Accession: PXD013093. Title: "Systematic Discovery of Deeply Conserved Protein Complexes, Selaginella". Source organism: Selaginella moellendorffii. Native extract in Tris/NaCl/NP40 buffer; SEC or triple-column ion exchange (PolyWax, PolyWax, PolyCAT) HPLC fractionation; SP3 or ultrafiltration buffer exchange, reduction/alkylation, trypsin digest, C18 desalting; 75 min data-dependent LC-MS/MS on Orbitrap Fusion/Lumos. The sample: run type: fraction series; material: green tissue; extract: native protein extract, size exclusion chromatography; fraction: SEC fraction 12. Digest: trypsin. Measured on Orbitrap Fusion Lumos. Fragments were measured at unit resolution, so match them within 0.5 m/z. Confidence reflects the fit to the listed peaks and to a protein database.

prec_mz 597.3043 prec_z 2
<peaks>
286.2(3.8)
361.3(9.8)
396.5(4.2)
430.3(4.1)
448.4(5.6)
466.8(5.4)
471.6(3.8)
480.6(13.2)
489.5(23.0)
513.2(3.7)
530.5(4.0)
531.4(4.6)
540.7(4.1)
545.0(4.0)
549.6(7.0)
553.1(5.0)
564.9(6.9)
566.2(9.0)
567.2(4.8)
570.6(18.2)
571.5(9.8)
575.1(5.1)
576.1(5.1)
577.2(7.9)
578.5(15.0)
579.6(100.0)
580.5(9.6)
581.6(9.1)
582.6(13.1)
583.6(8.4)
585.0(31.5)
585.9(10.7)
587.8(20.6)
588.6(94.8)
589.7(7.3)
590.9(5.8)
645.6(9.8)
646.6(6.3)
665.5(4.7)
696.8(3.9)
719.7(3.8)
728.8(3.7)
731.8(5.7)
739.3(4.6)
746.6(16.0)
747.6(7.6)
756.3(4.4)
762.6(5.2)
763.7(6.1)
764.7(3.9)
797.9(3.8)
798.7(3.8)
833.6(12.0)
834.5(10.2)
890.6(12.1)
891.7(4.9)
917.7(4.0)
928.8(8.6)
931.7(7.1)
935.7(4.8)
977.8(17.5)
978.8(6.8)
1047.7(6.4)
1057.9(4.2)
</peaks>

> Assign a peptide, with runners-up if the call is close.
- DTSGSTGNITLK, probability 99%

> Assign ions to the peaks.
b3-H2O at 286.2; b4 or y3 at 361.3; b5-H2O at 430.3; b5 at 448.4; y10-H2O 2+ at 480.6; y10 2+ at 489.5; b6-H2O at 531.4; y5-H2O at 570.6; a7 at 578.5; y6 at 645.6; y7 at 746.6; y7 isotope at 747.6; y8 at 833.6; y9 at 890.6; y9 isotope at 891.7; y10 at 977.8; y10 isotope at 978.8; b11 at 1047.7

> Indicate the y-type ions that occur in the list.
y6, y7, y8, y9 and y10.

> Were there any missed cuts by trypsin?
No site was missed.